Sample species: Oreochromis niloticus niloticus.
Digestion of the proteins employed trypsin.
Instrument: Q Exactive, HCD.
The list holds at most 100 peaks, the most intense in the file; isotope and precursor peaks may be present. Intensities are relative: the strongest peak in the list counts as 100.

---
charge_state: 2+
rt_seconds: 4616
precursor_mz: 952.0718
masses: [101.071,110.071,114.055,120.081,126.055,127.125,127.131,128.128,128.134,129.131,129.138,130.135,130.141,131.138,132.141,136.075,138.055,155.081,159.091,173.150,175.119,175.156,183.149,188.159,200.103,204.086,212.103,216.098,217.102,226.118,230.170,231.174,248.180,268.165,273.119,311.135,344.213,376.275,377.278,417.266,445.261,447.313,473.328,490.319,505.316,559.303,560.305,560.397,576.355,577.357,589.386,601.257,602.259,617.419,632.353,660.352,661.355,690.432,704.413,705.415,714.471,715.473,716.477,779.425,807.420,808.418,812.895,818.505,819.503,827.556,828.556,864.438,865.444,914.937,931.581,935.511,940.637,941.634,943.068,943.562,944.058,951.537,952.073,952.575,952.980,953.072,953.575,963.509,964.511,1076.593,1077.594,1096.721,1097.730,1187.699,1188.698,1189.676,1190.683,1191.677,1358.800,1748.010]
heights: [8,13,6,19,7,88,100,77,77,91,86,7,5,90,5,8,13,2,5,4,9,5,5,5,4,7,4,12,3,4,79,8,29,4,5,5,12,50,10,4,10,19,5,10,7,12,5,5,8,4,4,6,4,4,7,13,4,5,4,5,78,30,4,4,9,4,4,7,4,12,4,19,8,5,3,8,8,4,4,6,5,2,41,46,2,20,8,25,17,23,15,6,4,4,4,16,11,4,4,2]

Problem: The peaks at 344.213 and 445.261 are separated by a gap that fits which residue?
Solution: The two peaks differ by 101.048; this matches threonine (T), residue mass 101.048.

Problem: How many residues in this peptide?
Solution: 14 residues in total.

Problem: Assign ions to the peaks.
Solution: y1 +K(+229.16) (376.275), y2 +A (447.313), y3 +I (560.397), y4 +G (617.419), y5 +P (714.471), y6 +I (827.556), y7 +I (940.637), y9 +GV (1096.721), b1 +(+229.16)-N (344.213), b2 +T (445.261), b3 +N (559.303), b4 +T (660.352), b5 +F (807.420), b6 +G (864.438), b7 +V (963.509), b8 +I (1076.593), b9 +I (1189.676), a2 (417.266), a4 (632.353), a5 (779.425), a7 (935.511), precursor-H2O²⁺ (943.068), precursor-NH3²⁺ (943.562), precursor²⁺ (952.073), internal-PG (155.081), internal-TN (216.098), internal-IPG (268.165), immonium F (120.081), cleaved tag (230.170), reporter ion (127.125), reporter ion (127.131), reporter ion (128.128), reporter ion (128.134), reporter ion (129.131), reporter ion (129.138), reporter ion (130.135), reporter ion (130.141), reporter ion (131.138), reporter ion iso1 (132.141), internal-TN iso1 (217.102), cleaved tag iso1 (231.174), y1 iso1 (377.278), b3 iso1 (560.305), b4 iso1 (661.355), y5 iso1 (715.473), y5 iso2 (716.477), b5 iso1 (808.418), y6 iso1 (828.556), b6 iso1 (865.444), y7 iso1 (941.634), precursor-NH3²⁺ iso1 (944.058), precursor²⁺ iso1 (952.575), precursor²⁺ iso2 (953.072), precursor²⁺ iso3 (953.575), b7 iso1 (964.511), b8 iso1 (1077.594), y9 iso1 (1097.730), b9 iso1 (1190.683), b9 iso2 (1191.677)

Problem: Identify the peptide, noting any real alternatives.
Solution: (+229.16)-NTNTFGVIIPGIAK(+229.16) - 99%

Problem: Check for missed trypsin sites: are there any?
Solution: There are none.

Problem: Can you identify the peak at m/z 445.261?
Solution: The signal at m/z 445.261 is annotated b2: the first 2 residues (NT), charge 1+.